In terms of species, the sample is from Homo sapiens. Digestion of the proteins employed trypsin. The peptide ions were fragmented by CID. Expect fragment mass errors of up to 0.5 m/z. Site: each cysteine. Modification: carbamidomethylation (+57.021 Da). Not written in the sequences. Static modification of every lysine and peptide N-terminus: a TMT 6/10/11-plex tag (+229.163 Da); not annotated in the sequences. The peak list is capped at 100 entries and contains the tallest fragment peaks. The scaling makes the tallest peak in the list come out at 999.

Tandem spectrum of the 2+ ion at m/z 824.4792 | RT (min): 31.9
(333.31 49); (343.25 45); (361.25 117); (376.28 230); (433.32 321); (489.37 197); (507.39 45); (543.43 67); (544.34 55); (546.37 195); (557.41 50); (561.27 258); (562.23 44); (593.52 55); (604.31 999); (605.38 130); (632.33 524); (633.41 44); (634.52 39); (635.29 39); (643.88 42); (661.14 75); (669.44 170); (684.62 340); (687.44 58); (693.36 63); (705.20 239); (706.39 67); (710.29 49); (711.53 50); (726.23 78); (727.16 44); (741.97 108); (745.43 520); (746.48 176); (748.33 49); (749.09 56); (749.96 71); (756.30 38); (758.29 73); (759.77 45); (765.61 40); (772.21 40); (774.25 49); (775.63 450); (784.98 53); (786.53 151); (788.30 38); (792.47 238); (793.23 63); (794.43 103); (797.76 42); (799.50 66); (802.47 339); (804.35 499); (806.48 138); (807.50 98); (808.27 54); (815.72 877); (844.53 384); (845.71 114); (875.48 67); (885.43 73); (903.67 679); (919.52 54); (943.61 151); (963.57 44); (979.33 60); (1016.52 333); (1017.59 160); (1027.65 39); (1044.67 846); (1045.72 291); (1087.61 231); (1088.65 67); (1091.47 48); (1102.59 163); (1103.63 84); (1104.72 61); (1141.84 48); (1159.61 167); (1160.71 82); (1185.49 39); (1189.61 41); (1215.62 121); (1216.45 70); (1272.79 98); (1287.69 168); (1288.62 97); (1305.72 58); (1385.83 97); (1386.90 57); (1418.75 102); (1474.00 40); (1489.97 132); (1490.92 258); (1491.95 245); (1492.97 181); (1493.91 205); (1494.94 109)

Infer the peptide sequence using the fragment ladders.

The neutral mass is 1646.944 Da for the 2+ precursor at m/z 824.4792.

Beginning at water plus a proton (19.018), read the y ions from the C-terminus:
y1 376.28: +357.26 = K(+229.16)
y2 433.32: +57.04 = G
y3 561.27: +127.95 = Q
y4 632.33: +71.06 = A
y5 745.43: +113.10 = L/I
y6 844.53: +99.10 = V
y7 943.61: +99.08 = V
y8 1044.67: +101.06 = T
y9 1159.61: +114.94 = D
y10 1287.69: +128.08 = Q
Spacing between the final y ion and MH+: 360.26 = M with the terminal +229.16

The b ladder begins at 1.007 (a proton) and is read from the N-terminus:
b1 361.25: +360.24 = M with the terminal +229.16
b2 489.37: +128.12 = Q
b3 604.31: +114.94 = D
b4 705.20: +100.89 = T
b5 804.35: +99.15 = V
b6 903.67: +99.32 = V
b7 1016.52: +112.85 = L/I
b8 1087.61: +71.09 = A
b9 1215.62: +128.01 = Q
b10 1272.79: +57.17 = G
End of the b ladder to MH+ - H2O: 357.15 = K(+229.16)

The assignment is MQDTVVLAQGK, and calculation gives its mass as 1646.943 Da. Note that the steps do not separate L from I.

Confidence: confident
Assignments:
333.31 a1
361.25 b1
376.28 y1
433.32 y2
489.37 b2
543.43 y3-H2O
561.27 y3
562.23 y3 13C
604.31 b3
605.38 b3 13C
632.33 y4
633.41 y4 13C
687.44 b4-H2O
705.20 b4
706.39 b4 13C
745.43 y5
746.48 y5 13C
804.35 b5
815.72 prec-H2O++
844.53 y6
845.71 y6 13C
875.48 a6
885.43 b6-H2O
903.67 b6
943.61 y7
1016.52 b7
1017.59 b7 13C
1027.65 y8-NH3
1044.67 y8
1045.72 y8 13C
1087.61 b8
1088.65 b8 13C
1159.61 y9
1160.71 y9 13C
1215.62 b9
1216.45 b9 13C
1272.79 b10
1287.69 y10
1288.62 y10 13C